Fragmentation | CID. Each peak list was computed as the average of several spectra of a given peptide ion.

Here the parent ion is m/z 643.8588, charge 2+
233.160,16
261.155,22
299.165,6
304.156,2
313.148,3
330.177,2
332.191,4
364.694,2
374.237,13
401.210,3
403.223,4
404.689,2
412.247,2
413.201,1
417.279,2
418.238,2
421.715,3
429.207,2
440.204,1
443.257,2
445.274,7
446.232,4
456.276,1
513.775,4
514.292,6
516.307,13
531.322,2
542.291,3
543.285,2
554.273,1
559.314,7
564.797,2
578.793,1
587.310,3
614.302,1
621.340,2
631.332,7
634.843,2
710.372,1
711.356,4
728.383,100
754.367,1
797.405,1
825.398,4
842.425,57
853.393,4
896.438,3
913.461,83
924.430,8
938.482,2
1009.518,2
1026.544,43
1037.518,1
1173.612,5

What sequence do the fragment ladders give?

The precursor at m/z 643.8588, charge 2+, has a neutral mass of 1285.703 Da.

Take water plus a proton (19.018) as the start and read the y series from the C-terminus:
y2 304.156: +285.138 = a gap (could be E + R, or V + W, in either order)
y3 403.223: +99.067 = V
y4 516.307: +113.084 = L/I
y5 631.332: +115.025 = D
y6 728.383: +97.051 = P
y7 842.425: +114.042 = N
y8 913.461: +71.036 = A
y9 1026.544: +113.083 = L/I
y10 1173.612: +147.068 = F
Delta (MH+ - last y): 113.10 = L/I

b ladder from the N-terminus, baseline proton = 1.007:
b2 261.155: +260.148 = a gap (could be F + L/I, in either order)
b3 374.237: +113.082 = L/I
b4 445.274: +71.037 = A
b5 559.314: +114.040 = N

Result: LFLANPDLV{285.138}, incomplete where a mass is shown. I and L are not distinguished.

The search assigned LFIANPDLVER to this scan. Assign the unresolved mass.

285.138 = ER (calculated 285.144)
The peptide's calculated mass is 1285.703 Da.

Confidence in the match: near certain
Explained peaks: 728.383 (y6); 913.461 (y8); 842.425 (y7); 1026.544 (y9); 261.155 (b2); 233.160 (a2); 516.307 (y4); 374.237 (b3); 445.274 (b4); 631.332 (y5); 559.314 (b5); 299.165 (int(IAN)); 1173.612 (y10); 825.398 (y7-NH3); 446.232 (int(FIAN)); 403.223 (y3); 711.356 (y6-NH3); 513.775 (y9++); 332.191 (int(FIA)); 587.310 (y10++); 896.438 (y8-NH3); 421.715 (y7++); 542.291 (b5-NH3); 531.322 (a5); 304.156 (y2); 1009.518 (y9-NH3); 364.694 (y6++); 634.843 (p-H2O++); 417.279 (a4); 554.273 (int(PDLVE)); 754.367 (b7-NH3); 710.372 (y6-H2O); 413.201 (y7-NH3++); 440.204 (int(NPDL)); 578.793 (y10-NH3++); 614.302 (y5-NH3)